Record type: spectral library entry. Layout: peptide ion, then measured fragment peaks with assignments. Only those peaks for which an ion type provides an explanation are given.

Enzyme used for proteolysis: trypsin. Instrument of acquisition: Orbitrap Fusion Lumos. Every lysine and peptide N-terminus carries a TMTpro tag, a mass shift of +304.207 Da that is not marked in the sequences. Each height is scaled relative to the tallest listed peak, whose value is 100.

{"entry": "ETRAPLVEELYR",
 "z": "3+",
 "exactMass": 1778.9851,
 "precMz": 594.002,
 "mz": [136.075, 158.092, 175.119, 305.215, 346.206, 434.257, 451.265, 580.310, 600.849, 665.367, 673.872, 709.350, 721.912, 745.418, 808.422, 1018.557, 1089.596],
 "RelativeIntensity": [100, 18, 49, 19, 31, 22, 14, 13, 10, 46, 48, 11, 19, 10, 16, 34, 29],
 "ion": ["imm Y", "y1-NH3", "y1", "tag ion", "b3^2", "b1", "y3", "y4", "b8^2", "b9^2", "y11^2", "y5", "b10^2", "b4-NH3", "y6", "y8", "y9"]}
Confidence: 99%

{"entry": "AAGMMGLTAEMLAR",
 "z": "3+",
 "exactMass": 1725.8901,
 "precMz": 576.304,
 "mz": [145.097, 173.092, 175.119, 201.086, 229.129, 246.156, 261.090, 302.134, 305.214, 332.128, 342.213, 348.256, 359.241, 376.251, 403.203, 433.175, 447.288, 473.254, 490.279, 504.309, 601.311, 607.355, 619.322, 635.349, 690.359, 738.398, 766.389, 773.393, 791.406, 823.411, 886.479, 904.494, 936.495, 943.501, 961.511, 1092.557],
 "RelativeIntensity": [4, 6, 10, 3, 4, 7, 3, 5, 3, 5, 5, 4, 8, 15, 3, 3, 11, 3, 26, 68, 4, 24, 32, 100, 44, 4, 23, 2, 69, 65, 2, 8, 4, 11, 30, 4],
 "ion": ["internal TA-CO", "internal TA", "y1", "internal AE", "y2-NH3", "y2", "internal EM", "internal TAE", "tag ion", "internal AEM", "y3-NH3", "a1", "y3", "b1", "internal MGLT", "internal TAEM", "b2", "y4-NH3", "y4", "b3", "y5-H2O", "a4", "y5", "b4", "y6", "a5", "b5", "y7-H2O", "y7", "b6", "y8-H2O", "y8", "b7", "y9-H2O", "y9", "y10"]}
Confidence: 99%

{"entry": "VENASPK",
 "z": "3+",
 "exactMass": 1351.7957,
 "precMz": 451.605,
 "mz": [274.690, 305.214, 318.205, 376.288, 404.282, 434.293, 533.325, 548.372, 619.370, 630.344, 635.403, 647.367, 690.410, 718.403, 777.439, 787.430, 805.437],
 "RelativeIntensity": [45, 32, 3, 8, 40, 24, 47, 100, 10, 3, 6, 95, 8, 24, 3, 3, 5],
 "ion": ["y2^2", "tag ion", "y3^2", "a1", "b1", "y1-NH3", "b2", "y2", "a3", "b3-NH3", "y3", "b3", "a4", "b4", "a5", "b5-H2O", "b5"]}
Confidence: 95%

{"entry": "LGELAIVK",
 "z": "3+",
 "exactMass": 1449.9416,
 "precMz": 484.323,
 "mz": [305.214, 390.305, 418.299, 451.320, 475.320, 550.388, 576.369, 604.363, 663.475, 689.452, 717.447, 734.511, 760.491, 788.484, 901.568],
 "RelativeIntensity": [6, 5, 17, 98, 11, 79, 9, 100, 12, 8, 70, 5, 7, 76, 9],
 "ion": ["tag ion", "a1", "b1", "y1", "b2", "y2", "a3", "b3", "y3", "a4", "b4", "y4", "a5", "b5", "b6"]}
Confidence: 99%